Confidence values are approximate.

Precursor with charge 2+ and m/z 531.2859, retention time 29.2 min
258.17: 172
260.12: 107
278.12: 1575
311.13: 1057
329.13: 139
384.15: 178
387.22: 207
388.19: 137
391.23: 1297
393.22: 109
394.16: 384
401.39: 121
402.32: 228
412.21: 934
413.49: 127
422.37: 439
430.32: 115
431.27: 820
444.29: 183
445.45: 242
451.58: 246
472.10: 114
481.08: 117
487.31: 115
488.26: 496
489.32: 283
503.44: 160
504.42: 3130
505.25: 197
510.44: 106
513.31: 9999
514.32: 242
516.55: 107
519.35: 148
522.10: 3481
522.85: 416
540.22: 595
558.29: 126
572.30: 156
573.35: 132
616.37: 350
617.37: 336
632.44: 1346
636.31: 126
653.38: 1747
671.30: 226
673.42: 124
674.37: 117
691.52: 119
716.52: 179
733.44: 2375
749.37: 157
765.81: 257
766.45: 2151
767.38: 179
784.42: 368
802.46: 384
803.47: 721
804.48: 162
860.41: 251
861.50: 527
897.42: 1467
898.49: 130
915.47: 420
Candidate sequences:
1. EAQTQLLMK (very strong)
Modifications: none
Elemental formula: C45H80N12O15S
Matched intensity: 54%
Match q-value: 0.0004
Observed mass: 1060.557 Da
Peak identities: 522.10 [prec-H2O(2+)]; 504.42 [y4]; 733.44 [y6]; 766.45 [b7-H2O]; 653.38 [b6-H2O]; 278.12 [y2]; 897.42 [b8-H2O]; 632.44 [y5]; 391.23 [y3]; 311.13 [b3-H2O]; 412.21 [b4-H2O]; 431.27 [y7(2+)]; 540.22 [b5-H2O]; 861.50 [y7]; 784.42 [b7]; 671.30 [b6]; 505.25 [y4 M+1]

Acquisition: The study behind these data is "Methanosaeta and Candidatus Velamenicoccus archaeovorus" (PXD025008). Sample details: run type: fraction series; organism: Methanosaeta and Candidatus Velamenicoccus archaeovorus (enrichment culture); material: cells; medium: methanogenic medium with limonene as carbon source; extract: 10 000 S pellet (10kS cells); fraction: gel slice 01. Proteolysis: trypsin. Note that the data were acquired on LTQ Orbitrap Velos with CID fragmentation. Fragments were measured at unit resolution, so match them within 0.5 m/z.